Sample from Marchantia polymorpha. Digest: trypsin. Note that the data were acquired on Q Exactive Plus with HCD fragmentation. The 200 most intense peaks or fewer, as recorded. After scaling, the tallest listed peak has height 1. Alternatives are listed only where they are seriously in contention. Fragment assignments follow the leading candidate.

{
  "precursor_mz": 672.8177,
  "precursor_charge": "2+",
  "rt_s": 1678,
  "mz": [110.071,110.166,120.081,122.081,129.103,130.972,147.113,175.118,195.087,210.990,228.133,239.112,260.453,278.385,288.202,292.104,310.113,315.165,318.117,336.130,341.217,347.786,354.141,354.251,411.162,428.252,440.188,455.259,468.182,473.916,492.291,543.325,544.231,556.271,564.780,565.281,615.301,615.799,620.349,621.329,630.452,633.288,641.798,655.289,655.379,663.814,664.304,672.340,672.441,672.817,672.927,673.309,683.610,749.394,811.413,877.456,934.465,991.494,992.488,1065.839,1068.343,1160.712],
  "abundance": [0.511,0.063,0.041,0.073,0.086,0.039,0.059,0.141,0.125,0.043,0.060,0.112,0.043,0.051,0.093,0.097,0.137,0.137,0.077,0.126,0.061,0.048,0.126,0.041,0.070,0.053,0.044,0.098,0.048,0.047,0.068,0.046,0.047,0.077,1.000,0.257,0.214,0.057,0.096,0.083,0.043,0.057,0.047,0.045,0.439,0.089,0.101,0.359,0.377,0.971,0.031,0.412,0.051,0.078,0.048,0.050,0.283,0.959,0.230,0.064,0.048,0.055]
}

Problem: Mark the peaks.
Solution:
175.12 → y1 +R
492.29 → y4 +AFV
620.35 → y5 +Q
749.39 → y6 +E
877.46 → y7 +Q
934.47 → y8 +G
991.49 → y9 +G
564.78 → y10^2 +H
615.30 → y11^2 +T
354.14 → b3 +DTH
411.16 → b4 +G
468.18 → b5 +G
556.27 → y10-NH3^2
336.13 → b3-H2O
440.19 → a5
663.81 → prec-H2O^2
664.30 → prec-NH3^2
672.82 → prec^2
195.09 → internal-HG
239.11 → internal-TH
110.07 → immonium H
120.08 → immonium F
565.28 → y10^2+i
615.80 → y11^2+i

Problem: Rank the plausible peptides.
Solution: DTHGGQEQAFVR
Probability correct: 0.99